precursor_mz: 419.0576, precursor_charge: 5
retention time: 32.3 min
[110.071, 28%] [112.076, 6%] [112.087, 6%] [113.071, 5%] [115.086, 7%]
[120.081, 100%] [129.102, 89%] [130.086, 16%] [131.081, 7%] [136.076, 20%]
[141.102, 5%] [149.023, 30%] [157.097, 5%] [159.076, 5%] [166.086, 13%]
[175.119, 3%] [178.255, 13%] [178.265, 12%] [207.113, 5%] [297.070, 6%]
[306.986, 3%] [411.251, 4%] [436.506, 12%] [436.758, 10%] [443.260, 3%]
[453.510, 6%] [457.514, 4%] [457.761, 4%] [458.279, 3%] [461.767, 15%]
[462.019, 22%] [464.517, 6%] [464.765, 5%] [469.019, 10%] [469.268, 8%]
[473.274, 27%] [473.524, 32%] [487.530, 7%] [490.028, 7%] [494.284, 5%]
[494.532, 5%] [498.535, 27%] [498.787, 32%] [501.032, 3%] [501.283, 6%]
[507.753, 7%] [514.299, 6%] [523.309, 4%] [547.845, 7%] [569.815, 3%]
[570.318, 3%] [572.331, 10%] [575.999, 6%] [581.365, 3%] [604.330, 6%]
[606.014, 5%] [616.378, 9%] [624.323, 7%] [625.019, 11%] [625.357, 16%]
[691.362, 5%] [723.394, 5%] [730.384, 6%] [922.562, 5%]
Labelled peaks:
  166.086 y1 +F
  129.102 b2^2 +KK
  581.365 b9-17^2
  112.087 imm(R-17)
  120.081 imm(F)
Top hit: KKKKRFSFKKSFKLSGF, weak, 60%

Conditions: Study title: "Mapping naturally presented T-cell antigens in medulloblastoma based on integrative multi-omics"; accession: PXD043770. The sample derives from Homo sapiens. Conditions of this sample: material: brain tumor tissue; clinical group: medulloblastoma; extract: HLA class II immunoprecipitation (Tü39 and L243). Sample preparation did not include digestion with a protease. The measurements used Orbitrap Fusion Lumos as the mass spectrometer and HCD for fragmentation.